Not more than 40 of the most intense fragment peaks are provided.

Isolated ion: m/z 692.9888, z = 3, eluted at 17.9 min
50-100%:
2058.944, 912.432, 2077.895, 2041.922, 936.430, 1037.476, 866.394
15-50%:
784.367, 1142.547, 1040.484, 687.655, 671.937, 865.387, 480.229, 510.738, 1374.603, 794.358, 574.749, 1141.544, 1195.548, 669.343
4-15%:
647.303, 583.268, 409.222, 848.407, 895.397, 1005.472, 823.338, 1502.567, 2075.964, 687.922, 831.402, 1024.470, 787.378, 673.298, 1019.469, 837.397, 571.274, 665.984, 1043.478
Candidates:
* IMRDDYAATQQDM(+15.99)LYAR: secure
Modified residues: oxidation on M13
Precursor mass error: +2.0 ppm
Bond coverage: 8 of 16
Neutral mass: 2075.945 Da
Annotation: y3 at 409.222; b9-NH3++ at 510.738; y9++ at 571.274; b10-NH3++ at 574.749; b10++ at 583.268; b11++ at 647.303; y5 at 669.343; y6 at 784.367; b6 at 794.358; a7 at 837.397; b7 at 865.387; y7-NH3 at 895.397; y7 at 912.432; b8 at 936.430; b9-H2O at 1019.469; b9 at 1037.476; y8 at 1040.484; y9 at 1141.544; y10-NH3 at 1195.548

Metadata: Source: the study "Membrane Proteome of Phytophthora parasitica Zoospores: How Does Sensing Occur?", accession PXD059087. The sample under study is from Phytophthora nicotianae. Sample conditions: material: zoospore flagella membrane fraction; time: zoospore stage; medium: V8 liquid medium, then 2% water agar for 7 days, zoospores released in water; extract: membrane-enriched (Mem-PER), SDS-PAGE gel band in-gel tryptic digest. The proteins were cleaved with trypsin. Instrument for these spectra: timsTOF Pro.